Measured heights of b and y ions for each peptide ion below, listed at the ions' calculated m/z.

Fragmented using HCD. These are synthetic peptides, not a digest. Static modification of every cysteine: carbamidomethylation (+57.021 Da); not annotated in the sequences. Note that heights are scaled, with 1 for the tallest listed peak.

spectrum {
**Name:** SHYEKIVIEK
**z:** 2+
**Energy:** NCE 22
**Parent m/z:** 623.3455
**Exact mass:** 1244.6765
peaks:
> 147.113 0.17 y1
> 225.098 1.00 b2
> 276.155 0.20 y2
> 388.162 0.22 b3
> 389.239 0.12 y3
> 485.771 0.01 b8^2+
> 488.308 0.07 y4
> 511.300 0.03 y8^2+
> 517.204 0.12 b4
> 550.293 0.14 b9^2+
> 579.830 0.20 y9^2+
> 601.392 0.07 y5
> 645.299 0.08 b5
> 729.487 0.12 y6
> 758.383 0.05 b6
> 857.452 0.14 b7
> 858.529 0.22 y7
> 970.536 0.19 b8
> 1021.593 0.89 y8
> 1099.578 0.15 b9
}

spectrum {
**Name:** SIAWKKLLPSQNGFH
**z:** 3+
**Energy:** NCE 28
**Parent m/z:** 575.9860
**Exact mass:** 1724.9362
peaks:
> 156.077 0.79 y1
> 201.123 0.58 b2
> 272.160 0.17 b3
> 393.680 1.00 y7^2+
> 450.222 0.12 y8^2+
> 470.803 0.12 b8^2+
> 474.210 0.08 y4
> 570.812 0.04 y10^2+
> 634.859 0.25 y11^2+
> 689.300 0.25 y6
> 727.899 0.33 y12^2+
> 763.417 0.92 y13^2+
> 785.941 0.12 b14^2+
> 786.353 0.88 y7
> 827.514 0.12 b7
> 899.437 0.08 y8
> 940.598 0.25 b8
> 1012.521 0.08 y9
> 1140.616 0.04 y10
}

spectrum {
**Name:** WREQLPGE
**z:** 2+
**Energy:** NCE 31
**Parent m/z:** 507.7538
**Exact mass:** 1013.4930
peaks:
> 148.060 0.14 y1
> 205.082 0.06 y2
> 300.648 0.02 b4^2+
> 302.135 1.00 y3
> 343.188 0.05 b2
> 357.190 0.02 b5^2+
> 405.716 0.03 b6^2+
> 415.219 0.04 y4
> 434.227 0.02 b7^2+
> 472.230 0.02 b3
> 600.289 0.18 b4
> 713.373 0.85 b5
> 828.421 0.01 y7
> 867.447 0.07 b7
}

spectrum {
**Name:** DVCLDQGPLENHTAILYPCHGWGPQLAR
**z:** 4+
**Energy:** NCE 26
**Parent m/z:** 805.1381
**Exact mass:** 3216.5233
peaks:
> 175.119 0.03 y1
> 215.103 0.23 b2
> 246.156 0.03 y2
> 375.133 0.63 b3
> 488.217 0.11 b4
> 511.270 0.12 y9^2+
> 584.352 0.03 y5
> 603.244 0.08 b5
> 639.812 0.66 y11^2+
> 641.373 0.15 y6
> 697.683 0.08 y18^3+
> 721.343 0.20 y12^2+
> 740.697 0.08 y19^3+
> 777.885 0.09 y13^2+
> 778.392 0.12 y20^3+
> 788.324 0.03 b7
> 810.743 0.32 y21^3+
> 827.452 0.12 y7
> 829.750 0.72 y22^3+
> 834.427 0.08 y14^2+
> 869.946 0.09 y15^2+
> 872.436 0.17 y23^3+
> 884.474 0.32 y8
> 910.778 1.00 y24^3+
> 920.470 0.12 y16^2+
> 948.473 0.52 y25^3+
> 988.999 0.06 y17^2+
> 1001.817 0.34 y26^3+
> 1021.533 0.09 y9
> 1046.021 0.09 y18^2+
> 1110.542 0.06 y19^2+
> 1215.610 0.11 y21^2+
> 1244.121 0.08 y22^2+
> 1278.616 0.29 y11
}

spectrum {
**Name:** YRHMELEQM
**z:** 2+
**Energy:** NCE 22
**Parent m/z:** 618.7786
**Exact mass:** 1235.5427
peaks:
> 150.058 0.06 y1
> 278.117 0.21 y2
> 320.172 0.05 b2
> 359.160 0.02 b5^2+
> 407.159 0.06 y3
> 415.703 0.05 b6^2+
> 457.231 0.04 b3
> 480.224 0.24 b7^2+
> 520.244 0.05 y4
> 544.253 1.00 b8^2+
> 588.271 0.10 b4
> 649.286 0.02 y5
> 717.314 0.17 b5
> 830.398 0.21 b6
> 917.386 0.07 y7
> 959.440 0.54 b7
> 1087.499 0.08 b8
}

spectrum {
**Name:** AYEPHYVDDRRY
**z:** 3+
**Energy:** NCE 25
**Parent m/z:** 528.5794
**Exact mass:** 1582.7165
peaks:
> 235.108 0.25 b2
> 247.645 0.03 y3^2+
> 305.159 0.30 y4^2+
> 364.150 0.06 b3
> 493.738 0.04 y7^2+
> 494.283 0.02 y3
> 562.268 0.05 y8^2+
> 610.794 1.00 y9^2+
> 675.315 0.42 y10^2+
> 756.847 0.10 y11^2+
> 975.421 0.05 b8
}

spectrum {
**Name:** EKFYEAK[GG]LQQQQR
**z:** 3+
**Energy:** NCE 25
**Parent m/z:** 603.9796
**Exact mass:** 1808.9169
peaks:
> 175.119 0.17 y1
> 216.122 0.01 y3^2+
> 258.145 0.12 b2
> 280.151 0.03 y4^2+
> 303.178 0.20 y2
> 344.180 0.11 y5^2+
> 400.722 0.17 y6^2+
> 405.213 0.20 b3
> 431.236 0.35 y3
> 505.751 0.13 b7^2+
> 521.791 0.27 y7^2+
> 557.310 0.37 y8^2+
> 559.295 0.93 y4
> 562.293 0.14 b8^2+
> 568.277 0.11 b4
> 621.831 0.25 y9^2+
> 626.322 0.13 b9^2+
> 687.353 0.97 y5
> 690.351 0.07 b10^2+
> 697.319 0.10 b5
> 703.363 0.53 y10^2+
> 754.381 0.06 b11^2+
> 768.356 0.23 b6
> 776.897 1.00 y11^2+
> 800.437 0.60 y6
> 818.410 0.05 b12^2+
> 840.944 0.02 y12^2+
> 1010.494 0.10 b7
> 1042.575 0.06 y7
> 1113.612 0.04 y8
> 1123.578 0.06 b8
> 1379.695 0.02 b10
}

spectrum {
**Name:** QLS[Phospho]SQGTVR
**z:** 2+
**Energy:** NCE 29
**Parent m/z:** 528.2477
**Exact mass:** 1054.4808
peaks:
> 175.119 0.22 y1
> 242.150 0.07 b2
> 274.187 0.12 y2
> 375.235 0.11 y3
> 409.148 0.02 b3
> 432.257 1.00 y4
> 464.218 0.04 y8^2+
> 560.315 0.36 y5
> 647.347 0.25 y6
> 814.345 0.24 y7
}

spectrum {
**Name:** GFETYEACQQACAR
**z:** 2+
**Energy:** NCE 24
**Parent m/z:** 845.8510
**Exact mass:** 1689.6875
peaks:
> 175.119 0.12 y1
> 205.097 0.29 b2
> 246.156 0.16 y2
> 334.140 0.17 b3
> 406.187 0.31 y3
> 435.187 0.24 b4
> 477.224 0.38 y4
> 547.229 0.03 y9^2+
> 598.251 0.10 b5
> 605.282 0.30 y5
> 628.761 0.13 y10^2+
> 679.285 0.17 y11^2+
> 727.293 0.12 b6
> 733.341 0.30 y6
> 743.806 0.09 y12^2+
> 798.330 0.13 b7
> 893.372 0.74 y7
> 958.361 0.05 b8
> 964.409 1.00 y8
> 1086.420 0.06 b9
> 1093.451 0.98 y9
> 1214.478 0.08 b10
> 1256.515 0.50 y10
> 1285.515 0.07 b11
> 1357.562 0.25 y11
> 1445.546 0.03 b12
> 1486.605 0.04 y12
> 1516.583 0.02 b13
}

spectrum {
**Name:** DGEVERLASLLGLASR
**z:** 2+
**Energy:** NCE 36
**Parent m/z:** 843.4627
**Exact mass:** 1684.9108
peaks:
> 173.056 0.03 b2
> 175.119 0.13 y1
> 262.151 0.02 y2
> 302.098 0.16 b3
> 333.188 0.03 y3
> 401.167 0.04 b4
> 503.294 0.07 y5
> 578.862 0.15 y11^2+
> 616.378 0.06 y6
> 643.383 0.02 y12^2+
> 686.310 0.05 b6
> 692.917 0.15 y13^2+
> 729.462 0.04 y7
> 785.949 1.00 y15^2+
> 816.494 0.13 y8
> 870.432 0.02 b8
> 887.531 0.16 y9
> 957.464 0.04 b9
> 1000.615 0.18 y10
> 1070.548 0.06 b10
> 1183.632 0.03 b11
> 1240.653 0.11 b12
> 1353.737 0.03 b13
> 1424.774 0.02 b14
> 1511.806 0.02 b15
}

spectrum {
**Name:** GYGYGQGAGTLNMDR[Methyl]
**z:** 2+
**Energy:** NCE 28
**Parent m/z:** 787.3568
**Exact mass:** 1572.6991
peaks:
> 189.135 0.15 y1
> 221.092 0.17 b2
> 278.114 0.28 b3
> 304.162 0.02 y2
> 435.202 0.06 y3
> 441.177 0.06 b4
> 498.198 0.02 b5
> 538.761 0.03 y10^2+
> 549.245 0.17 y4
> 567.272 0.05 y11^2+
> 626.257 0.03 b6
> 648.804 0.04 y12^2+
> 662.329 0.16 y5
> 677.314 0.07 y13^2+
> 763.377 0.11 y6
> 820.398 0.60 y7
> 891.435 0.25 y8
> 948.457 1.00 y9
> 1076.515 0.21 y10
> 1133.537 0.71 y11
> 1353.622 0.09 y13
}

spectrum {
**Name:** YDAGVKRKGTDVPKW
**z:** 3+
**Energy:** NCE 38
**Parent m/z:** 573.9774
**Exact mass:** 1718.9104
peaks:
> 205.097 0.79 y1
> 279.098 1.00 b2
> 333.192 0.38 y2
> 350.135 0.09 b3
> 407.156 0.11 b4
> 430.245 0.65 y3
> 459.761 0.02 b8^2+
> 488.272 0.02 b9^2+
> 529.313 0.11 y4
> 538.796 0.02 b10^2+
> 596.309 0.39 b11^2+
> 607.854 0.05 y10^2+
> 645.844 0.43 b12^2+
> 657.388 0.07 y11^2+
> 685.899 0.16 y12^2+
> 694.370 0.08 b13^2+
> 721.417 0.20 y13^2+
> 758.418 0.08 b14^2+
> 778.931 0.16 y14^2+
> 790.421 0.02 b7
> 1191.612 0.48 b11
> 1290.680 0.12 b12
}

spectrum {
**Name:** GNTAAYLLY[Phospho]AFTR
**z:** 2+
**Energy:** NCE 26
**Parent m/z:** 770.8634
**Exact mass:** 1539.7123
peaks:
> 172.072 0.07 b2
> 175.119 0.14 y1
> 273.119 0.16 b3
> 276.167 0.13 y2
> 344.156 0.11 b4
> 415.194 0.15 b5
> 423.235 0.10 y3
> 494.272 0.19 y4
> 563.770 0.02 y8^2+
> 578.257 0.11 b6
> 599.289 0.02 y9^2+
> 691.341 0.06 b7
> 737.302 0.66 y5
> 804.425 0.06 b8
> 850.386 0.89 y6
> 963.470 1.00 y7
> 1047.455 0.02 b9
> 1126.533 0.98 y8
> 1197.570 0.62 y9
> 1268.608 0.15 y10
}

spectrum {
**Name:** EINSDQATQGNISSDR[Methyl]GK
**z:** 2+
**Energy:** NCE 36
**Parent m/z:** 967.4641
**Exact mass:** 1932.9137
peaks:
> 243.134 0.11 b2
> 357.177 0.07 b3
> 374.251 0.35 y3
> 489.278 0.05 y4
> 576.310 0.10 y5
> 624.321 0.06 y12^2+
> 663.342 0.56 y6
> 776.426 0.22 y7
> 890.469 0.21 y8
> 947.490 1.00 y9
> 1075.549 0.55 y10
> 1176.597 0.97 y11
> 1247.634 0.66 y12
> 1375.692 0.20 y13
> 1490.719 0.08 y14
}